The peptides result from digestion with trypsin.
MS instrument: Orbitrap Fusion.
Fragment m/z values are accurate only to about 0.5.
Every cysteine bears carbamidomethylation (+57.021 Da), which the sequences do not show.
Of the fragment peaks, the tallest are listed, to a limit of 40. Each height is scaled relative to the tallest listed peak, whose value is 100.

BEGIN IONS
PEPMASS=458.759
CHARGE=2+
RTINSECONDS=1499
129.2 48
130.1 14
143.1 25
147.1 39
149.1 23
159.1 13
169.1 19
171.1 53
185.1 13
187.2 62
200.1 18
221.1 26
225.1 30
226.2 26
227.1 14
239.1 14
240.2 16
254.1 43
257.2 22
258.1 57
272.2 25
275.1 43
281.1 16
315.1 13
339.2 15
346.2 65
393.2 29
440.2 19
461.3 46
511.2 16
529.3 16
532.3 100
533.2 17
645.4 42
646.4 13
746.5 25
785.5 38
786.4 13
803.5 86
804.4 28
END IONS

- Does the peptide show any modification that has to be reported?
  None to report.

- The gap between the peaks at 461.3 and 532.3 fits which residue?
  With a residue mass of 71.0, alanine (A) matches the gap of 71.0.

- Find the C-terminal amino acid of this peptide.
  Lysine (K).

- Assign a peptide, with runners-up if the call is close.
  1. IGTLADAQK 99%

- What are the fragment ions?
  y1-18: 129.2
a2: 143.1
y1: 147.1
b2: 171.1
b3-18: 254.1
y2-18: 257.2
b3: 272.2
y2: 275.1
y3: 346.2
y4: 461.3
y5: 532.3
y5+i: 533.2
y6: 645.4
y6+i: 646.4
y7: 746.5
y8: 803.5
y8+i: 804.4